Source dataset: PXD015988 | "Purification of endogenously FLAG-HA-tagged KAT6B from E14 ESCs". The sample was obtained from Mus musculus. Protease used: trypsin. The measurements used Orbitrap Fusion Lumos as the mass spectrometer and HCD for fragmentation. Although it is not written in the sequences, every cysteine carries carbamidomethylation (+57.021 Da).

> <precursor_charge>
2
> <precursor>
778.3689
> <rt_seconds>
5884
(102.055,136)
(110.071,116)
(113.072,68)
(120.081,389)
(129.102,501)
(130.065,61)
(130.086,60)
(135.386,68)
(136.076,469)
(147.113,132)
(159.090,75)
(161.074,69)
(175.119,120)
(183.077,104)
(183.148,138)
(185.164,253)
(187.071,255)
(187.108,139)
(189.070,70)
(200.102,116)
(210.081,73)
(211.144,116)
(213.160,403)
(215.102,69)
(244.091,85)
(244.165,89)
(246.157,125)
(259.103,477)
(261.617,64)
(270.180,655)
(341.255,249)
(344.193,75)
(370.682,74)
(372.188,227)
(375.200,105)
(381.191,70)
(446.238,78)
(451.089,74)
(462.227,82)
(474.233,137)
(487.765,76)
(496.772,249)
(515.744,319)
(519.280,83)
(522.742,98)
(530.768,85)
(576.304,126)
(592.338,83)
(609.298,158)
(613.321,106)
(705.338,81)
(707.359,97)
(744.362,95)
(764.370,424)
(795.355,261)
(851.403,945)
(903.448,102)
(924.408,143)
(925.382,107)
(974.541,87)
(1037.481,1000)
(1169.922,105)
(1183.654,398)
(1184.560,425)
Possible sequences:
* GSNLFWSGMGGSISR, probability 99%
PTMs: none | Chemical formula: C67H102N20O21S | Calculated mass: 1554.7249 Da | Matched intensity: 37% | Bond coverage: 8 of 14 | Organism: Mus musculus | Measured neutral mass: 1554.723 Da | Order not shown by the fragments: G1-N3, G10-S14
Matched peaks:
120.081,imm F
159.090,imm W
175.119,y1
259.103,b3
344.193,a4
372.188,b4
375.200,internal NLF
576.304,y6
705.338,b6
707.359,y7
764.370,y8
851.403,y9
1037.481,y10
1184.560,y11